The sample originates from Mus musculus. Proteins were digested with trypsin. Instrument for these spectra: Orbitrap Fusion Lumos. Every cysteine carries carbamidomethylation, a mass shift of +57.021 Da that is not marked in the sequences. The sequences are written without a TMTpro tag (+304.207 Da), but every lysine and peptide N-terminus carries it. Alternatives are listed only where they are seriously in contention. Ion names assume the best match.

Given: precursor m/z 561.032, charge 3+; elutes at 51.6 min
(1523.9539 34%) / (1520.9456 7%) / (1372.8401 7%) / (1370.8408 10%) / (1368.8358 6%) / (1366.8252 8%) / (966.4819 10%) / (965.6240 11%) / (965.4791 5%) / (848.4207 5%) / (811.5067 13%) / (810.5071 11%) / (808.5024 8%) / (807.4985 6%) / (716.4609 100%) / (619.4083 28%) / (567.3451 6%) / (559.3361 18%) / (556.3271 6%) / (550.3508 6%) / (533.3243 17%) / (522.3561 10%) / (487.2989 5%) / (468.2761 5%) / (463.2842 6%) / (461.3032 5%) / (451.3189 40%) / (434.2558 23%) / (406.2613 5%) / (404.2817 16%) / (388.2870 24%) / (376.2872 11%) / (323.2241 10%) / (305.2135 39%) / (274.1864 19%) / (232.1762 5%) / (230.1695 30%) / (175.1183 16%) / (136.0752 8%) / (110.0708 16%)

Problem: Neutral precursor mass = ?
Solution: Computed: 1680.074 Da. Method: (m/z − 1.00728) × 3.

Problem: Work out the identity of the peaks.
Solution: y1 = 451.3189, y2 = 522.3561, y3 = 619.4083, y4 = 716.4609, b1 = 434.2558, b2 = 533.3243, b3 = 965.6240, a1 = 406.2613, cleaved tag = 305.2135

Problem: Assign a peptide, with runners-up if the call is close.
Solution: EVKPPAK
Posterior probability: 0.99
Also possible: nothing close

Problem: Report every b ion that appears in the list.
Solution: b1, b2 and b3.

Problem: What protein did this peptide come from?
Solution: Mediator of RNA polymerase II transcription subunit 12 (Med12, A2AGH6), residues 710 to 716.